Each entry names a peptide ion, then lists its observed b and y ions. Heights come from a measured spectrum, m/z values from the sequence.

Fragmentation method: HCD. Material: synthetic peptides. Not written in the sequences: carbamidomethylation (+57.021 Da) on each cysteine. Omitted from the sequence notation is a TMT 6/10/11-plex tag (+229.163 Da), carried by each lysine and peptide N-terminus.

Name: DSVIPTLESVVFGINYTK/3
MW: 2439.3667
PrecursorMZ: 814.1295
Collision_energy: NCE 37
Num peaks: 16
376.276 46 y1
432.229 4 b2
477.323 25 y2
531.298 19 b3
640.387 19 y3
644.382 100 b4
754.430 32 y4
842.482 23 b6
867.514 11 y5
924.535 26 y6
955.566 11 b7
1071.604 22 y7
1084.609 6 b8
1170.672 8 y8
1171.641 9 b9
1270.709 3 b10

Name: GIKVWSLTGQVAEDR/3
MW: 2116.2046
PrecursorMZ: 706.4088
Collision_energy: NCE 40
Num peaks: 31
175.119 100 y1
287.192 17 b1
290.146 41 y2
379.270 28 b3^2
400.276 17 b2
419.188 4 y3
428.805 33 b4^2
490.226 13 y4
521.844 30 b5^2
565.360 48 b6^2
589.294 10 y5
621.902 20 b7^2
672.426 17 b8^2
700.937 15 b9^2
717.353 4 y6
757.534 10 b3
764.966 31 b10^2
774.374 29 y7
814.500 9 b11^2
856.602 7 b4
859.475 7 y13^2
875.422 30 y8
916.017 3 y14^2
972.054 9 b14^2
988.506 18 y9
1042.681 3 b5
1075.538 33 y10
1129.713 4 b6
1242.797 3 b7
1261.617 35 y11
1360.686 12 y12

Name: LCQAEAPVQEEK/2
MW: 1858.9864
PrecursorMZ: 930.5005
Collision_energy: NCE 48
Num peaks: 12
343.254 100 b1
376.276 47 y1
503.285 77 b2
505.318 19 y2
631.344 74 b3
634.361 10 y3
702.381 48 b4
762.419 6 y4
831.423 49 b5
861.488 2 y5
902.460 12 b6
958.541 5 y6

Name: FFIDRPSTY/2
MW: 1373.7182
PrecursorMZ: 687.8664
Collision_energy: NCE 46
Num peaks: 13
182.081 19 y1
283.129 14 y2
377.239 74 b1
454.763 3 b5^2
467.214 13 y4
503.290 3 b6^2
524.307 100 b2
623.315 33 y5
637.391 28 b3
738.342 5 y6
752.418 63 b4
851.426 5 y7
998.494 7 y8

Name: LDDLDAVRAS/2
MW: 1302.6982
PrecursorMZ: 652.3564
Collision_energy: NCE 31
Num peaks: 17
177.087 3 y2
333.188 6 y3
343.254 15 b1
432.257 3 y4
458.281 32 b2
503.294 100 y5
564.317 52 b8^2
573.308 61 b3
599.835 20 b9^2
618.321 6 y6
686.392 6 b4
731.405 46 y7
801.419 88 b5
846.432 23 y8
872.456 26 b6
961.458 13 y9
971.525 10 b7

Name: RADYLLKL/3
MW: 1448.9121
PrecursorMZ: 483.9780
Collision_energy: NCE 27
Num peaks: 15
132.102 2 y1
193.639 1 b1^2
229.158 1 b2^2
286.671 100 b3^2
368.203 7 b4^2
424.745 10 b5^2
481.287 10 b6^2
489.360 18 y2
572.335 2 b3
602.444 14 y3
659.916 1 b7^2
715.528 3 y4
735.399 1 b4
848.483 1 b5
878.591 19 y5

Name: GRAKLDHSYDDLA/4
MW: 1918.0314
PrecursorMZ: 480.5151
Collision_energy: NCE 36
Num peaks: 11
203.139 2 y2
367.238 17 b6^3
412.924 6 b7^3
441.935 7 b8^3
496.289 4 b9^3
534.632 25 b10^3
550.353 34 b6^2
572.974 100 b11^3
610.669 2 b12^3
618.883 1 b7^2
858.957 3 b11^2

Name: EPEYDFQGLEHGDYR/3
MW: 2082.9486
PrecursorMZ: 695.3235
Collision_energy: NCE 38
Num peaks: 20
175.119 11 y1
324.148 15 y5^2
338.182 100 y2
359.213 36 b1
388.670 1 y6^2
453.209 2 y3
456.266 3 b2
473.723 2 y8^2
510.231 9 y4
585.308 24 b3
647.290 12 y5
748.371 5 b4
776.332 7 y6
863.398 32 b5
889.416 2 y7
946.438 10 y8
1010.467 4 b6
1074.496 2 y9
1138.525 1 b7
1195.547 3 b8

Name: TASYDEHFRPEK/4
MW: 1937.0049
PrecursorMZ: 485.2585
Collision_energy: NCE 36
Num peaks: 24
301.689 6 y3^2
331.218 18 b1
348.205 37 y6^3
376.276 31 y1
379.740 19 y4^2
391.219 7 y7^3
402.255 40 b2
429.561 5 y8^3
446.221 2 b9^3
453.274 100 y5^2
483.916 3 y9^3
489.287 85 b3
505.318 6 y2
517.243 3 b7^2
521.803 76 y6^2
586.325 50 y7^2
602.371 37 y3
643.838 61 y8^2
652.350 17 b4
725.370 12 y9^2
767.377 63 b5
768.886 6 y10^2
804.404 6 y11^2
896.420 21 b6